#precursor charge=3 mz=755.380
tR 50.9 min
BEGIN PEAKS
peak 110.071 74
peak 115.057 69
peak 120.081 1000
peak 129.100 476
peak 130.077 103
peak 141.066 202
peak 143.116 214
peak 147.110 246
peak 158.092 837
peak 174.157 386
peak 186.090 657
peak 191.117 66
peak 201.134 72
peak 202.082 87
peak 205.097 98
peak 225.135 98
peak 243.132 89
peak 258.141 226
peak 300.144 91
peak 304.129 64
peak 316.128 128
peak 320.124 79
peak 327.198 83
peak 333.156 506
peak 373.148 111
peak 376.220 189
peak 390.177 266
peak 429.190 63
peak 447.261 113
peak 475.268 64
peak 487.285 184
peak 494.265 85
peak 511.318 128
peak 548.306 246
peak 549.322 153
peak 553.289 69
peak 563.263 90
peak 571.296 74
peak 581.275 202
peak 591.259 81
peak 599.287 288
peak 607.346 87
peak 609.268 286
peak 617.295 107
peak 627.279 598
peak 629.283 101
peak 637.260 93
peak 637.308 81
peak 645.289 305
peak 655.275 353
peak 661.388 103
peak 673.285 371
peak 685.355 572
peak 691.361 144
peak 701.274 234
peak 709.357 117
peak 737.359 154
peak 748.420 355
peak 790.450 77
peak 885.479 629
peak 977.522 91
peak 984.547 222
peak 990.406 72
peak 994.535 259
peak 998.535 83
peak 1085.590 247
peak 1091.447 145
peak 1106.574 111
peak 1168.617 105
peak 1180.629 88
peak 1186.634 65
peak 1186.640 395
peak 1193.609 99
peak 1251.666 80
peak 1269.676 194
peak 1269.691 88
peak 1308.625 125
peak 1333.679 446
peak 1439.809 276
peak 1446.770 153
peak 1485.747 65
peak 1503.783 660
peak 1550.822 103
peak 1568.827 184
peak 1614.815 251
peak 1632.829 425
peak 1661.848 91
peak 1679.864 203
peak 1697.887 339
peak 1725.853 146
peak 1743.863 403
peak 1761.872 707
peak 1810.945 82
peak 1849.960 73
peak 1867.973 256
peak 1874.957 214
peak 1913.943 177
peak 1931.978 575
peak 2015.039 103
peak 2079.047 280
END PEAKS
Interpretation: NAFGIEEGLM(+15.99)TTVHSITATQK, probability 0.99
Elemental formula: C97H158N26O34S
Monoisotopic mass: 2263.1154 Da
Bonds covered: 18 of 20
Measured neutral mass: 2263.118 Da
Stretches of unproven order: N1-A2, T19-Q20
Peak labels:
147.110  y1
376.220  y3
447.261  y4
548.306  y5
661.388  y6
748.420  y7
885.479  y8
984.547  y9
1085.590  y10
1186.640  y11
1333.679  y12
1446.770  y13
1503.783  y14
1632.829  y15
1761.872  y16
1874.957  y17
1931.978  y18
2079.047  y19
186.090  b2
333.156  b3
390.177  b4
1269.676  y12-CH4SO
1568.827  y15-CH4SO
1614.815  y15-H2O
1743.863  y16-H2O
1810.945  y17-CH4SO
1867.973  y18-CH4SO
2015.039  y19-CH4SO
316.128  b3-NH3
373.148  b4-NH3
158.092  a2
205.097  internal-FG
243.132  internal-IE
110.071  imm. H
120.081  imm. F

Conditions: Proteolysis was carried out with trypsin.